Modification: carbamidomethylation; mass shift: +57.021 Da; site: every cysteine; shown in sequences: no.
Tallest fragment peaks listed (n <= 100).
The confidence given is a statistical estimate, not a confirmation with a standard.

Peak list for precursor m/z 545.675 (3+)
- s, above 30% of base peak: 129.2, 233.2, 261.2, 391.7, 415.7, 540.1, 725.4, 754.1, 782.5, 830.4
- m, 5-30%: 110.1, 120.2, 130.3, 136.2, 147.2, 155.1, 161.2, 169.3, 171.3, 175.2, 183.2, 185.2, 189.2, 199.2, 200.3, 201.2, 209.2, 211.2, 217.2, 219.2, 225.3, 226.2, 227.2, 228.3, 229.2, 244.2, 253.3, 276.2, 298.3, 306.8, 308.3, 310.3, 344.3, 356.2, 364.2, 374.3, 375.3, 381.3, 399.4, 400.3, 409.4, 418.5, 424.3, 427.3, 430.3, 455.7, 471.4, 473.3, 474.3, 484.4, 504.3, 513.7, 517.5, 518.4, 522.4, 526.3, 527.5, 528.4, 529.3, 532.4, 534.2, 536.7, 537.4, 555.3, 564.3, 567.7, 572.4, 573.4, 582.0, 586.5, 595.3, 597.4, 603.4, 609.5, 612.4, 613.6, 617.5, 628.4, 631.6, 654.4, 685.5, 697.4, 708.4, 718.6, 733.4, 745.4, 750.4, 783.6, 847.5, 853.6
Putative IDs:
1. KAFAHGLKPIVVINK, probability 0.99
Modifications: none
Formula: C78H131N21O17
Calculated mass: 1634.0032 Da
Bond coverage: 13 of 14
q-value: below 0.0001
Precursor neutral mass: 1634.003 Da
Residues whose order the peaks leave open: F3-A4
Peak assignments: {"y1+": 147.2, "y2+": 261.2, "y3+": 374.3, "y4+": 473.3, "y5+": 572.4, "y6+": 685.5, "y7+": 782.5, "y7++": 391.7, "y11++": 609.5, "y13++": 718.6, "y14++": 754.1, "b5+": 555.3, "b6+": 612.4, "b6++": 306.8, "b7+": 725.4, "b8+": 853.6, "b8++": 427.3, "b11++": 582.0, "b12++": 631.6, "y1-H2O+": 129.2, "y3-H2O+": 356.2, "b5-H2O+": 537.4, "b6-NH3+": 595.3, "p-H2O+++": 540.1, "Imm-H": 110.1, "Imm-F": 120.2, "y4+ isotope": 474.3, "y5+ isotope": 573.4, "y7+ isotope": 783.6}

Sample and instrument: Sample conditions: organism: Salmonella enterica serovar Typhimurium; material: cells; medium: M9CA medium with glucose. The digesting enzyme was trypsin. These spectra were measured on Orbitrap Fusion Lumos. Expect fragment mass errors of up to 0.5 m/z.